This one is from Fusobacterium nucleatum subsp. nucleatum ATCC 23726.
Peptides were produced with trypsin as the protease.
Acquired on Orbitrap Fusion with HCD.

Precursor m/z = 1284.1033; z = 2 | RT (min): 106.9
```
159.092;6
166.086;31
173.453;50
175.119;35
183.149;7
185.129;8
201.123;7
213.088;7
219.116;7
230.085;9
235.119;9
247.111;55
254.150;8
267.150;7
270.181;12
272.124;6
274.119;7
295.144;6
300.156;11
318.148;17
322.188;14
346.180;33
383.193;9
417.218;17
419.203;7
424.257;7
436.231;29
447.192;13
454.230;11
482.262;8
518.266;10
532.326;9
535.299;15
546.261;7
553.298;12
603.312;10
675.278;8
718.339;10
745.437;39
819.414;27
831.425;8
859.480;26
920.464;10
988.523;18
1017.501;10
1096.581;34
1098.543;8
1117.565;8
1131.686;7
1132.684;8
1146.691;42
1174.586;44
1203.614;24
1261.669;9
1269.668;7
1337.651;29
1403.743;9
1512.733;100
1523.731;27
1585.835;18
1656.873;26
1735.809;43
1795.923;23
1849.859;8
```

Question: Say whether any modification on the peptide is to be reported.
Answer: Yes. The peptide carries the following: oxidation on M2.

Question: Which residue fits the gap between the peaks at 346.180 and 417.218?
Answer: Observed difference: 71.038. Matching residue: alanine (A). Residue mass: 71.037.

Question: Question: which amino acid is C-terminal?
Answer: Arginine [R].

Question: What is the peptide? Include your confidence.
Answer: VM(ox)VAEATNPDWYGEENPLVNFR - 99%

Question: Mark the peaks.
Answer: 159.092: imm W, 175.119: y1, 213.088: PD internal, 219.116: a2, 247.111: b2, 272.124: AEA internal, 300.156: VAE internal, 318.148: M(ox)VA internal, 322.188: y2, 346.180: b3, 417.218: b4, 419.203: y3-NH3, 424.257: NPLV internal, 436.231: y3, 447.192: M(ox)VAE internal, 454.230: ENPL internal, 482.262: b5-CH4SO, 518.266: a5, 535.299: y4, 546.261: b5, 553.298: b6-CH4SO, 718.339: b7, 745.437: y6, 859.480: y7, 988.523: y8, 1117.565: y9, 1174.586: y10, 1337.651: y11, 1523.731: y12, 1735.809: y14, 1849.859: y15

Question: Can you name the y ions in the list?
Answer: y1, y2, y3, y4, y6, y7, y8, y9, y10, y11, y12, y14 and y15.

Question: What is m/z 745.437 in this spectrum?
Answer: Peak m/z 745.437 -> y6: the last 6 residues (PLVNFR), charge 1+.